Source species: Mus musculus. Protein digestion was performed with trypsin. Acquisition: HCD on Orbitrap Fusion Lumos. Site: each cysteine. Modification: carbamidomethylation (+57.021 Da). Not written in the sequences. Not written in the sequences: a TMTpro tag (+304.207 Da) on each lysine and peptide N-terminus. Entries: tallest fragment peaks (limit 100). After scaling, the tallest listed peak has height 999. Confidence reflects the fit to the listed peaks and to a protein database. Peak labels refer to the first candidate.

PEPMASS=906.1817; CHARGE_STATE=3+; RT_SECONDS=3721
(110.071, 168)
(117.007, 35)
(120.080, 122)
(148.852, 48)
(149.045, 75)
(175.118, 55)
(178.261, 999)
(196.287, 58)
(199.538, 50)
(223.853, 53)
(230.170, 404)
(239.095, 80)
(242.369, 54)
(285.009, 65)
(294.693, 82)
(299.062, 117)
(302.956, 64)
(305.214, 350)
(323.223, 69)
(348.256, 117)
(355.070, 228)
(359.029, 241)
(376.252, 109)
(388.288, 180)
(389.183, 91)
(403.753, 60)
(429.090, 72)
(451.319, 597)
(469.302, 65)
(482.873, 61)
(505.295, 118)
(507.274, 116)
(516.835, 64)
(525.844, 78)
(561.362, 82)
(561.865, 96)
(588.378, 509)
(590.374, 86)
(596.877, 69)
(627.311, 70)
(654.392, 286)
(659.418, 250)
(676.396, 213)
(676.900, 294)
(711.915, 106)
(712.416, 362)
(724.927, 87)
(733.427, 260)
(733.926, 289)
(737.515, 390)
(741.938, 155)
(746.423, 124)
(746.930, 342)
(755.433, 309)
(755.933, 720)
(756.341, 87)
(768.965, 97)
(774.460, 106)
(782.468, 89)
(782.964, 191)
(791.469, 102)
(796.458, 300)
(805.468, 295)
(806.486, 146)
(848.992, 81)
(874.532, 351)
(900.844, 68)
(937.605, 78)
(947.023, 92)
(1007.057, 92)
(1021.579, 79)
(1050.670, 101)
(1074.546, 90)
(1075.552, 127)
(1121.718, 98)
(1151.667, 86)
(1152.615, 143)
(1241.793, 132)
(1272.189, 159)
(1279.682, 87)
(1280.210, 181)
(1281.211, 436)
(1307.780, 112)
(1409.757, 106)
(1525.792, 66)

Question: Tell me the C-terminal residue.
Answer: Lysine (K)

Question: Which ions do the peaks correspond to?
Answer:
451.32  y1
588.38  y2
294.69  y2^2
659.42  y3
806.49  y4
1021.58  y6
1152.62  y7
1409.76  y10
376.25  b1
505.30  b2
937.61  b3
469.30  b3^2
1050.67  b4
525.84  b4^2
1121.72  b5
561.36  b5^2
596.88  b6^2
1307.78  b7
654.39  b7^2
733.43  b9^2
782.96  b10^2
516.84  b4-H2O^2
724.93  b9-NH3^2
774.46  b10-NH3^2
947.02  b13-H2O^2
348.26  a1
389.18  int(GTVM)
110.07  immonium H
120.08  immonium F
305.21  cleaved tag
561.87  b5^2 M+1
733.93  b9^2 M+1

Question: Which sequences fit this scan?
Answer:
1. AEKLAADGTVMNTFAHK - 0.99

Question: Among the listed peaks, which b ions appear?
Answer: b1, b2, b3, b4, b5, b6, b7, b9 and b10.

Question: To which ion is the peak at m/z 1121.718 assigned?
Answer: m/z 1121.718 is due to b5, that is, the first 5 residues (AEKLA), charge 1+.

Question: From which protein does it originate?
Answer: Heat shock protein beta-7 (Hspb7, P35385), residues 108 to 124.